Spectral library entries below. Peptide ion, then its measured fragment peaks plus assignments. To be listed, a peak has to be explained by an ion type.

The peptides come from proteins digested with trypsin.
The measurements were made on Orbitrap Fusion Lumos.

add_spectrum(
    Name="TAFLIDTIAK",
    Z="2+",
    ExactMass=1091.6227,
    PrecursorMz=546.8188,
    mz=[120.080, 129.101, 130.086, 145.096, 147.112, 173.091, 201.122, 218.149, 320.160, 432.280, 660.390, 773.469, 920.536],
    intensity=[1000, 456, 176, 729, 427, 482, 350, 290, 252, 180, 861, 657, 741],
    ann=["F immonium", "y1-H2O", "y1-NH3", "a2", "y1", "b2", "y2-NH3", "y2", "b3", "y4", "y6", "y7", "y8"]
)
Match probability: 0.99

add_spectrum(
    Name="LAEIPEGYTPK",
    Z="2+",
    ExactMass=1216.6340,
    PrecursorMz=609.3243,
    mz=[129.102, 130.086, 136.076, 147.113, 157.134, 183.150, 185.128, 187.071, 199.108, 201.087, 211.145, 215.139, 226.155, 227.103, 243.135, 244.166, 284.124, 286.176, 296.160, 314.171, 322.141, 345.214, 399.260, 419.193, 427.256, 447.187, 547.287, 548.234, 565.297, 694.337, 773.380, 791.391, 904.470, 1015.511, 1033.515, 1104.550],
    intensity=[48, 14, 31, 36, 164, 18, 396, 14, 29, 46, 15, 89, 23, 49, 27, 106, 49, 36, 13, 398, 13, 80, 53, 56, 12, 59, 18, 135, 101, 53, 118, 1000, 119, 18, 109, 68],
    ann=["y1-H2O", "y1-NH3", "Y immonium", "y1", "a2", "IP-CO internal", "b2", "EG internal", "TP internal", "AE internal", "IP internal", "EI-CO internal", "y2-H2O", "PE internal", "EI internal", "y2", "PEG internal", "a3", "b3-H2O", "b3", "GYT internal", "y3", "a4", "GYTP internal", "b4", "PEGY internal", "y5-H2O", "PEGYT internal", "y5", "y6", "y7-H2O", "y7", "y8", "y9-H2O", "y9", "y10"]
)
Match probability: 0.99

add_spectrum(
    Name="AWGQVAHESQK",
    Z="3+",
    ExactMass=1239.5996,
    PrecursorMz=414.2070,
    mz=[129.102, 130.086, 147.113, 159.092, 209.104, 230.129, 258.125, 267.109, 285.157, 308.172, 338.146, 354.142, 362.204, 425.180, 437.215, 473.235, 482.200, 491.246, 610.293, 628.305, 681.331, 682.321, 699.342, 781.384, 798.409, 909.438, 966.463, 983.488, 1152.542],
    intensity=[339, 147, 230, 474, 133, 649, 162, 199, 163, 104, 155, 64, 279, 124, 173, 124, 58, 337, 60, 785, 80, 92, 1000, 80, 826, 287, 96, 510, 195],
    ann=["y1-H2O", "y1-NH3", "y1", "W immonium", "AH internal", "a2", "b2", "HE internal", "GQV internal", "VAH internal", "AHE internal", "HES internal", "y3", "AHES internal", "VAHE internal", "y4-H2O", "HESQ internal", "y4", "y5-H2O", "y5", "y6-H2O", "y6-NH3", "y6", "y7-NH3", "y7", "y8-NH3", "y9-NH3", "y9", "y10-NH3"]
)
Match probability: 0.99

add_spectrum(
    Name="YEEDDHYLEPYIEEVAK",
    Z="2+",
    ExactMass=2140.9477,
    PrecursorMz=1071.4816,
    mz=[200.139, 218.150, 233.129, 243.134, 253.093, 259.092, 261.123, 265.118, 293.114, 301.130, 317.219, 368.121, 372.174, 374.207, 406.198, 416.156, 446.261, 497.163, 503.250, 543.257, 575.303, 632.290, 652.208, 688.388, 731.358, 761.274, 771.257, 789.269, 924.336, 934.316, 948.502, 952.326, 1037.424, 1047.403, 1065.420, 1077.546, 1166.463, 1176.445, 1190.633, 1194.456, 1291.513, 1353.692, 1426.575, 1436.562, 1454.571, 1696.710, 1825.730],
    intensity=[50, 277, 118, 98, 54, 97, 184, 117, 115, 60, 134, 49, 65, 91, 49, 68, 124, 58, 174, 71, 128, 195, 53, 67, 82, 382, 92, 513, 325, 66, 328, 567, 106, 56, 470, 83, 96, 107, 131, 1000, 353, 107, 152, 83, 581, 66, 74],
    ann=["y2-H2O", "y2", "PY-CO internal", "LE internal", "DH internal", "EE internal", "PY internal", "a2", "b2", "HY internal", "y3", "DDH internal", "IEE internal", "PYI internal", "YLE internal", "DHY internal", "y4", "EDDH internal", "YLEP internal", "HYLE internal", "y5", "PYIEE internal", "b5", "y6", "PYIEEV internal", "a6", "b6-H2O", "b6", "a7", "b7-H2O", "y8", "b7", "a8", "b8-H2O", "b8", "y9", "a9", "b9-H2O", "y10", "b9", "b10", "y11", "a11", "b11-H2O", "b11", "b13", "b14"]
)
Match probability: 0.99